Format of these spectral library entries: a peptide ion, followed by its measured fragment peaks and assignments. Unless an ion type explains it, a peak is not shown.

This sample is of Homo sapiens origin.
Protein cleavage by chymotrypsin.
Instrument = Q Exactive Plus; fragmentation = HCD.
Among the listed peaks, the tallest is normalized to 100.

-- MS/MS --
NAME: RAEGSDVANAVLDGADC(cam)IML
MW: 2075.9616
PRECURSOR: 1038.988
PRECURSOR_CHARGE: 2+
M/Z;rel. int.;Annotation
104.053;27;imm(M)
133.043;14;imm(C(cam))
244.093;17;internal-DGA
245.132;14;y2-H2O
246.127;20;internal-C(cam)I-CO
263.142;43;y2
274.122;22;internal-C(cam)I
276.065;24;internal-DC(cam)
357.186;17;b3
359.119;22;internal-DGAD
389.149;22;internal-DC(cam)I
486.230;54;b10++
535.764;41;b11++
592.307;14;b12++
616.268;40;b6
678.331;20;b14++
715.336;31;b7
786.373;30;b8
900.416;26;b9
943.459;12;a10
971.453;49;b10
1042.526;22;a11
1070.521;100;b11
1183.606;48;b12
1298.634;33;b13
1426.692;13;b15
1541.719;14;b16
Probability correct: 99%

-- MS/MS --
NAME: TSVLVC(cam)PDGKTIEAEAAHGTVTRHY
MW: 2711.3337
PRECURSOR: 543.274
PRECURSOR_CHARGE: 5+
M/Z;rel. int.;Annotation
110.072;27;imm(H)
133.043;59;imm(C(cam))
143.082;13;internal-AA
161.092;47;a2
171.076;13;b2-H2O
185.165;68;internal-VL-CO
189.087;37;b2
213.160;40;internal-VL
260.106;24;internal-VC(cam)
270.145;46;b3-H2O
288.155;29;b3
398.204;14;internal-PDGK
401.240;25;b4
485.746;30;y8++
556.784;18;y10++
614.315;17;y17+++
656.824;26;y12++
685.008;100;y19+++
721.344;23;y13++
738.352;52;y20+++
777.884;13;y14++
828.410;31;y15++
833.426;40;y7
920.966;12;y17++
1027.009;16;y19++
Probability correct: 99%